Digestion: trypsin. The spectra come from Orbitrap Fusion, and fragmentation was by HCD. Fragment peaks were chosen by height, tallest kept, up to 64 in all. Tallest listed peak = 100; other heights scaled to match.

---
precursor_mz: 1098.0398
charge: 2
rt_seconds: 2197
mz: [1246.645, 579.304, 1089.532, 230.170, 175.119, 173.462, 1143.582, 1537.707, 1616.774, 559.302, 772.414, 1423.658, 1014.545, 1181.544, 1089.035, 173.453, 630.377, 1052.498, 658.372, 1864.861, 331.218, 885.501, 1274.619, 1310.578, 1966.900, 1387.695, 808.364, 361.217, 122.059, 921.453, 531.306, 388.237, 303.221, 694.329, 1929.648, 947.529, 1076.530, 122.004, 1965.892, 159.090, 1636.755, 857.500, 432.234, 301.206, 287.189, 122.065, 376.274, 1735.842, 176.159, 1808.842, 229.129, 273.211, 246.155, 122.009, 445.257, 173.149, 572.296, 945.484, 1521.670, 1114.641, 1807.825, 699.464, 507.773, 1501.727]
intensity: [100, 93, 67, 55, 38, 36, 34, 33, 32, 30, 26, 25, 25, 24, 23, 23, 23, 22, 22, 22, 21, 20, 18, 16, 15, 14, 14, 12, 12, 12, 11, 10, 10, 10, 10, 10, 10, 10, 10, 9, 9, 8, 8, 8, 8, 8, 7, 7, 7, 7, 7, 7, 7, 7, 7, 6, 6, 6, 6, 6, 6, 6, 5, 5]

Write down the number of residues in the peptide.
It has 17 residues.

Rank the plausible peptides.
[TMT6plex]-TGGNVNLEEMLNDFWAR (0.99)

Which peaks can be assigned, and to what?
579.304 (y4), 1089.532 (parent-NH3++), 230.170 (cleaved tag), 175.119 (y1), 1143.582 (b9), 1537.707 (y12), 1616.774 (b13), 559.302 (b4), 772.414 (b6), 1423.658 (y11), 1014.545 (b8), 1181.544 (y9), 1089.035 (parent-H2O++), 630.377 (a5), 1052.498 (y8), 658.372 (b5), 1864.861 (y16), 331.218 (b1), 885.501 (b7), 1274.619 (b10), 1310.578 (y10), 1387.695 (b11), 808.364 (y6), 921.453 (y7), 531.306 (a4), 388.237 (b2), 303.221 (a1), 694.329 (y5), 159.090 (imm(W)), 1636.755 (y13), 857.500 (a7), 432.234 (y3), 1808.842 (y15 isotope), 229.129 (y2-NH3), 246.155 (y2), 445.257 (b3), 1807.825 (y15), 1501.727 (b12)

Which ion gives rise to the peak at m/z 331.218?
The ion at m/z 331.218 is b1, corresponding to the first residue (T), charge 1+.

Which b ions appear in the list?
b1, b2, b3, b4, b5, b6, b7, b8, b9, b10, b11, b12 and b13.